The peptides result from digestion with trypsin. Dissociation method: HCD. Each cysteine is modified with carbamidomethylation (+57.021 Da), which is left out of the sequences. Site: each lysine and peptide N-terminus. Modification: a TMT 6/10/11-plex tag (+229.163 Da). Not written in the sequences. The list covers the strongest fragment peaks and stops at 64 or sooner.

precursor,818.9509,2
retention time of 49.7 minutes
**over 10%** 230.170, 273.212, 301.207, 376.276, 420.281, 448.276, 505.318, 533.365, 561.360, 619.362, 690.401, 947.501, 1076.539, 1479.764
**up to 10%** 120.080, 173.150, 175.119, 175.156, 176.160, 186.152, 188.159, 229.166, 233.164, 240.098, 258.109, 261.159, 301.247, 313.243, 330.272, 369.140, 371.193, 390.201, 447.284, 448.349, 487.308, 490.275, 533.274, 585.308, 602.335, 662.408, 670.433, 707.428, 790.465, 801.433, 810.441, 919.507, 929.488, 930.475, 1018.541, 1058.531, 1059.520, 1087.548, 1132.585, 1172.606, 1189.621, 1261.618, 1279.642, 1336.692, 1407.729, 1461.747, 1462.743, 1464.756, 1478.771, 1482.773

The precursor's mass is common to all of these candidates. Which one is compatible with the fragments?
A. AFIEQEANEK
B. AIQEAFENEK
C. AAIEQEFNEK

AFIEQEANEK, choice A. How many b and y ions match? 14 for A, 8 for B and 8 for C.

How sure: 99%
Assignments: 120.08 [immonium F], 230.17 [cleaved tag], 233.16 [internal-FI-CO], 240.10 [internal-EQ-H2O], 258.11 [internal-EQ], 261.16 [internal-FI], 273.21 [a(1)], 301.21 [b(1)], 371.19 [internal-IEQ], 376.28 [y(1)], 390.20 [internal-FIE], 420.28 [a(2)], 448.28 [b(2)], 487.31 [y(2)-H2O], 505.32 [y(2)], 533.37 [a(3)], 561.36 [b(3)], 602.34 [y(3)-NH3], 619.36 [y(3)], 662.41 [a(4)], 690.40 [b(4)], 801.43 [b(5)-NH3], 810.44 [precursor-NH3²⁺], 919.51 [a(6)], 929.49 [b(6)-H2O], 930.48 [b(6)-NH3], 947.50 [b(6)], 1018.54 [b(7)], 1058.53 [y(7)-H2O], 1059.52 [y(7)-NH3], 1076.54 [y(7)], 1132.59 [b(8)], 1172.61 [y(8)-NH3], 1189.62 [y(8)], 1261.62 [b(9)], 1336.69 [y(9)]